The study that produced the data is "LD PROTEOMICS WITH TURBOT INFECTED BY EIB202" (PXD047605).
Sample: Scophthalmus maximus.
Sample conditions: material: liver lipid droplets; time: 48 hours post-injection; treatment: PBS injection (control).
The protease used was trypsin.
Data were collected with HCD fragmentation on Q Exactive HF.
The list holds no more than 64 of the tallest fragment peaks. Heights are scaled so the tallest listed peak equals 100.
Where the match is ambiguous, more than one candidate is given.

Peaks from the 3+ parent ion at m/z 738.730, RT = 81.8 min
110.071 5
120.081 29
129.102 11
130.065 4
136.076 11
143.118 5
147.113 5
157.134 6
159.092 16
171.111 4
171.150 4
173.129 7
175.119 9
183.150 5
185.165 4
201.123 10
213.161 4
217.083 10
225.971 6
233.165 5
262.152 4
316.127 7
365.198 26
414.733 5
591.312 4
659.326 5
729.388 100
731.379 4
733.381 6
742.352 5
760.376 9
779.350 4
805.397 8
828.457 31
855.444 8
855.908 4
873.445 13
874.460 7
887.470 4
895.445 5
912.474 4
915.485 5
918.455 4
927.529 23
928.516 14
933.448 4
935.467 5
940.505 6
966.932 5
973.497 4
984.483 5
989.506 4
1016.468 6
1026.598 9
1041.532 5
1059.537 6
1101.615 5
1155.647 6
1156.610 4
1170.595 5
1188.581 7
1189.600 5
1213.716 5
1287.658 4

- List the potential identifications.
  * TDLSTELIWEVVVPTEVQR - 99%

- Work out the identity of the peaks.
  imm(W) 159.092
internal LS-28 173.129
y1 175.119
internal LS 201.123
b2 217.083
internal WE 316.127
y6(2+) 365.198
y7(2+) 414.733
y6 729.388
b7 760.376
y7 828.457
b8-18 855.444
y8 927.529
y9 1026.598
b9-18 1041.532
b9 1059.537
y10 1155.647
b10 1188.581
b11 1287.658

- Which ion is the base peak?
  m/z 729.388 is due to y6, that is, the last 6 residues (PTEVQR), charge 1+.

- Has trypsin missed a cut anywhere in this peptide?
  There are none.

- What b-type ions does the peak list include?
  b2, b7, b9, b10 and b11.